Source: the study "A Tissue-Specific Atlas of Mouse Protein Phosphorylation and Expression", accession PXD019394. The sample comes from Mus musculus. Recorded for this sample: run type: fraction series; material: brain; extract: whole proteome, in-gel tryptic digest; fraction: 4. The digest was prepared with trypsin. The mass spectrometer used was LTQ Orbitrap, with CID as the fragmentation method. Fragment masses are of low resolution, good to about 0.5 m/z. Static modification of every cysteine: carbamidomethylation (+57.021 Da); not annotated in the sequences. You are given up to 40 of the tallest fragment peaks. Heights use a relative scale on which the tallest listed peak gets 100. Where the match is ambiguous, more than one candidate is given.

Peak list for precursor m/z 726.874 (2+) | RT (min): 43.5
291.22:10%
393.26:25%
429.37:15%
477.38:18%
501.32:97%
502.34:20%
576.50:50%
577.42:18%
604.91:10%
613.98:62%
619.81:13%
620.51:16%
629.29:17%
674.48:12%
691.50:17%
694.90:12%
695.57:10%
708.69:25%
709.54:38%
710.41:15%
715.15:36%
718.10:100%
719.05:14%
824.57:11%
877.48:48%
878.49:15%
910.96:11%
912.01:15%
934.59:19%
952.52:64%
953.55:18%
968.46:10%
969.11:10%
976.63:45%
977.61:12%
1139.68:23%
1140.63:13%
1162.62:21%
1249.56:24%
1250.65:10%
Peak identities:
ion	m/z
y(3)	291.22
y(5)	501.32
y(6)	629.29
y(8)	877.48
y(9)	976.63
y(10)	1139.68
y(11)²⁺	619.81
b(4)	477.38
b(5)	576.50
b(7)	824.57
b(8)	952.52
b(10)	1162.62
b(11)	1249.56
b(8)-H2O	934.59
p-H2O²⁺	718.10
y(5) isotope	502.34
b(5) isotope	577.42
y(8) isotope	878.49
b(8) isotope	953.55
y(9) isotope	977.61
y(10) isotope	1140.63
b(11) isotope	1250.65
Best match: VDVYVM[+15.9949]TQPLSGK - almost certain, 99%
Mods: oxidation on M6
Formula: C64H105N15O21S
Theoretical neutral mass: 1451.7330 Da
Intensity explained: 65%
Bond coverage: 8 of 12
Neutral mass: 1451.733 Da